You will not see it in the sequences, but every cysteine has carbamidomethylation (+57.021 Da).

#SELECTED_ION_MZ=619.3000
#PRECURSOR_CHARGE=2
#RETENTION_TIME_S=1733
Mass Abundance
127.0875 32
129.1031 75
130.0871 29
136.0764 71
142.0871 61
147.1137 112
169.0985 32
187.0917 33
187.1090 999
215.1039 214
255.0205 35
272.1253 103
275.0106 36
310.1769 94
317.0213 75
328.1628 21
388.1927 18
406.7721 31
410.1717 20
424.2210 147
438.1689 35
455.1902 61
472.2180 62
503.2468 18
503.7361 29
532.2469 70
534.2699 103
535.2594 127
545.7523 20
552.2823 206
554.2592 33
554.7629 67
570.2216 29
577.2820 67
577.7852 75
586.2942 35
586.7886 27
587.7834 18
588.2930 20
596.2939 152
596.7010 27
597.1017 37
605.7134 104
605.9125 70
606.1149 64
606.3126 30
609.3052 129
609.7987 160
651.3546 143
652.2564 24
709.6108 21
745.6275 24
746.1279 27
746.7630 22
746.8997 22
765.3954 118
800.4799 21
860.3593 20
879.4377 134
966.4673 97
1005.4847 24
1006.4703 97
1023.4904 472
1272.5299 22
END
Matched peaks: y1 +K = 147.1137; y2 +Y = 310.1769; y3 +N = 424.2210; y4 +Q = 552.2823; y5 +V = 651.3546; y6 +N = 765.3954; y7 +N = 879.4377; y8 +S = 966.4673; y9 +G = 1023.4904; b2 +DV = 215.1039; b3 +G = 272.1253; y1-18 = 129.1031; y1-17 = 130.0871; y4-18 = 534.2699; y4-17 = 535.2594; y9-18 = 1005.4847; y9-17 = 1006.4703; y9-18^2 = 503.2468; y9-17^2 = 503.7361; b5-18 = 455.1902; b6-17 = 570.2216; a2 = 187.1090; internal NNV = 328.1628; immonium Y = 136.0764
Suggested sequence: DVGSNNVQNYK [high]
Modifications: none; Mass error: +9.7 ppm; Cleavages seen: 9 of 10; Observed mass: 1236.585 Da; Residues whose order the peaks leave open: D1-V2

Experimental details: Sampled organism(s): Homo sapiens. Fragmentation mode: HCD.